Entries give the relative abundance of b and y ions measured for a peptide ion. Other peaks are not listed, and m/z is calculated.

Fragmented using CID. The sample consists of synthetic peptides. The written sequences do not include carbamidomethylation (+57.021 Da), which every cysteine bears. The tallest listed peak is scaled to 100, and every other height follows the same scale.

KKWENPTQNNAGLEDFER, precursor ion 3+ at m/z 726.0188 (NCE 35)
222.142	1	b3 2+
226.119	1	y3 2+
257.197	1	b2
304.162	2	y2
348.153	1	y5 2+
392.211	1	b6 2+
404.695	1	y6 2+
433.206	1	y7 2+
442.735	2	b7 2+
443.277	3	b3
451.230	16	y3
506.764	8	b8 2+
525.746	2	y9 2+
563.786	6	b9 2+
566.257	17	y4
572.319	10	b4
582.768	2	y10 2+
620.807	22	b10 2+
646.797	2	y11 2+
656.326	54	b11 2+
684.836	13	b12 2+
686.362	17	b5
695.299	50	y5
697.321	8	y12 2+
741.378	16	b13 2+
745.847	20	y13 2+
783.415	4	b6
802.869	7	y14 2+
805.900	5	b14 2+
808.384	19	y6
863.413	15	b15 2+
865.405	100	y7
867.390	15	y15 2+
884.462	6	b7
936.442	35	y8
960.430	7	y16 2+
1001.469	8	b17 2+
1012.521	6	b8
1024.477	11	y17 2+
1050.485	11	y9
1126.564	2	b9
1164.528	10	y10
1240.607	1	b10
1292.587	2	y11
1311.644	1	b11
1368.666	1	b12
1393.634	1	y12
1481.750	1	b13
1490.687	1	y13
1604.730	1	y14
1610.792	1	b14
1733.773	1	y15

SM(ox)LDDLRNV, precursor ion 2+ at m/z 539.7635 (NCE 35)
232.129	6	y2
235.075	32	b2
251.161	3	y4 2+
348.159	20	b3
366.188	6	y6 2+
388.230	26	y3
424.203	8	b7 2+
463.186	15	b4
481.224	95	b8 2+
496.247	21	y8 2+
501.314	34	y4
578.213	13	b5
616.341	17	y5
691.297	8	b6
731.368	47	y6
844.452	100	y7
847.398	18	b7
961.441	7	b8

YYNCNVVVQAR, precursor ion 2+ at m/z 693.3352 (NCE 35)
246.156	10	y2
286.679	1	y5 2+
327.134	12	b2
336.214	1	y6 2+
374.215	54	y3
393.235	1	y7 2+
441.177	7	b3
473.250	79	y8 2+
473.283	79	y4
530.272	51	y9 2+
572.352	100	y5
601.208	8	b4
611.803	12	y10 2+
671.420	25	y6
715.250	20	b5
785.463	30	y7
814.319	39	b6
913.387	21	b7
945.493	28	y8
1012.456	23	b8
1059.536	52	y9
1140.514	10	b9
1211.551	7	b10
1222.600	1	y10

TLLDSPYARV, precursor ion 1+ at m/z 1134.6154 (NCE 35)
328.223	1	b3
345.224	1	y3
443.250	1	b4
508.288	1	y4
530.282	1	b5
605.341	3	y5
627.335	1	b6
692.373	100	y6
790.398	1	b7
807.400	2	y7
861.435	1	b8
920.484	1	y8
1017.536	6	b9
1033.568	1	y9